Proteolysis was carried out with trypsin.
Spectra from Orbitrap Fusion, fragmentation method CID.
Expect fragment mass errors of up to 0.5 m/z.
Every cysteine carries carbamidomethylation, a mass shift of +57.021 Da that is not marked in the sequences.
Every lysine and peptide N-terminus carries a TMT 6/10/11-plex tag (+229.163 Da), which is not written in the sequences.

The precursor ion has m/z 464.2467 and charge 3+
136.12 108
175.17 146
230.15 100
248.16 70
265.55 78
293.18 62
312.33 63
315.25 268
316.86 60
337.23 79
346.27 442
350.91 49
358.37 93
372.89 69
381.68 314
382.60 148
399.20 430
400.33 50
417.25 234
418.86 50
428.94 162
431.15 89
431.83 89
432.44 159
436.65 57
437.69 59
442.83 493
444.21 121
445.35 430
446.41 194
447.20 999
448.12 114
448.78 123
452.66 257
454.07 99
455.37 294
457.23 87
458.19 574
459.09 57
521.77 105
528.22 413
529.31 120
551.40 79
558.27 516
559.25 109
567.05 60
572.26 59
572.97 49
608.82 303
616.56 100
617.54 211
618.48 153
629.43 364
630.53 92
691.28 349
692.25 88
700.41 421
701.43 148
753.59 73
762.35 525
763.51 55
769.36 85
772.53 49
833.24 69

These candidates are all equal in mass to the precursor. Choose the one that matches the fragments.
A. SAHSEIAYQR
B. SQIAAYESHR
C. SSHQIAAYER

Answer: B

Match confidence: 0.99
Identified fragments: y1 = 175.17 | y3 = 399.20 | y4 = 528.22 | y5 = 691.28 | y5^2+ = 346.27 | y6 = 762.35 | y6^2+ = 381.68 | y7 = 833.24 | b2 = 445.35 | b3 = 558.27 | b4 = 629.43 | b5 = 700.41 | b5^2+ = 350.91 | b6^2+ = 432.44 | b9^2+ = 608.82 | y5-H2O^2+ = 337.23 | a2 or y7^2+ = 417.25 | parent-H2O^3+ = 458.19 | immonium Y = 136.12 | y3 13C = 400.33 | y4 13C = 529.31 | b3 13C = 559.25 | b4 13C = 630.53 | y5 13C = 692.25 | b5 13C = 701.43 | y6 13C = 763.51